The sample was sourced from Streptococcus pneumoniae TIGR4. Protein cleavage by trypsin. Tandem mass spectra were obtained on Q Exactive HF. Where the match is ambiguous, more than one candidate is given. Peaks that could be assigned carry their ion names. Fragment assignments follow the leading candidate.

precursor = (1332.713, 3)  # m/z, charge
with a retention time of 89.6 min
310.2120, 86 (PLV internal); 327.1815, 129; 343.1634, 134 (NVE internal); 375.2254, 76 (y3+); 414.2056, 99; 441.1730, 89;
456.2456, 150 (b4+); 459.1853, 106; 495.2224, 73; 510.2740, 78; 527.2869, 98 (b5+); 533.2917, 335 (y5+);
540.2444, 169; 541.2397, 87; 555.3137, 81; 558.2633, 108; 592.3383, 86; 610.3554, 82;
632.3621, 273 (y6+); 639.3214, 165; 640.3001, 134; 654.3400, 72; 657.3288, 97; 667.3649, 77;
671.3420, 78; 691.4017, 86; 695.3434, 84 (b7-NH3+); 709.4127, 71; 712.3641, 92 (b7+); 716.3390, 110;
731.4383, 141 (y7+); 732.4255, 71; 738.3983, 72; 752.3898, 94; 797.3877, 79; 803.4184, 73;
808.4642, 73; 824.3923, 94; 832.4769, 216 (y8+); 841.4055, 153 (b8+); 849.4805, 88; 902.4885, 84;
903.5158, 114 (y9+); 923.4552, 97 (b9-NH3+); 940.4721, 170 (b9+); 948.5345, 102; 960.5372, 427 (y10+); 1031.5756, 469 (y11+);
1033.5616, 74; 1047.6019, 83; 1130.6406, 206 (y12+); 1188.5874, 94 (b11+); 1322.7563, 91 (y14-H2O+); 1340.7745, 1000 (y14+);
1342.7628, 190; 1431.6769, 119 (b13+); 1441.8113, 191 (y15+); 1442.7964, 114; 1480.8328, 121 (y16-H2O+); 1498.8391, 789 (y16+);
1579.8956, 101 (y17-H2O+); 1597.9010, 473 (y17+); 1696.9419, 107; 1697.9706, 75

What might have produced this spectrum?
LNVEAGQEVTFNEVVLVGGENTVVGTPLVAGATVVGTVEK
Posterior probability: 0.99

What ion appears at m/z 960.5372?
The ion y10+ accounts for m/z 960.5372: the last 10 residues (GATVVGTVEK), charge 1+.